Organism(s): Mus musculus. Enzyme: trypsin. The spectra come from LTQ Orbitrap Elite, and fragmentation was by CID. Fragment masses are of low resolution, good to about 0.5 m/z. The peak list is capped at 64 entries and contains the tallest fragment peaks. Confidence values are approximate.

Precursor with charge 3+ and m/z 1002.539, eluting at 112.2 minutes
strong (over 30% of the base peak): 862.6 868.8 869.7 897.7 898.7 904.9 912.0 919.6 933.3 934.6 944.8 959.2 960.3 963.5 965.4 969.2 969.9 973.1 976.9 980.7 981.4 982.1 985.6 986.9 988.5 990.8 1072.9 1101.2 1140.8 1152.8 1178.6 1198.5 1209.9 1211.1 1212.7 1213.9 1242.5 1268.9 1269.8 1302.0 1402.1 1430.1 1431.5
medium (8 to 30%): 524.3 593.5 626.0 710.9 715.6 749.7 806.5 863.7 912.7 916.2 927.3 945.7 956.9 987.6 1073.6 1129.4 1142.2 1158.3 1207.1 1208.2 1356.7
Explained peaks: 593.5 y5+; 710.9 b13++ or y13-H2O++; 862.6 y8+; 1072.9 b19++; 1101.2 b20++; 1140.8 y10+; 1207.1 b22++; 1356.7 b25++; 1430.1 b26++
Call: TIVAINK[Carboxymethyl]DPEAPIFQVADYGIVADLFK (prob. 25%); another sequence or form (prob. 75%)
Neutral mass: 3004.595 Da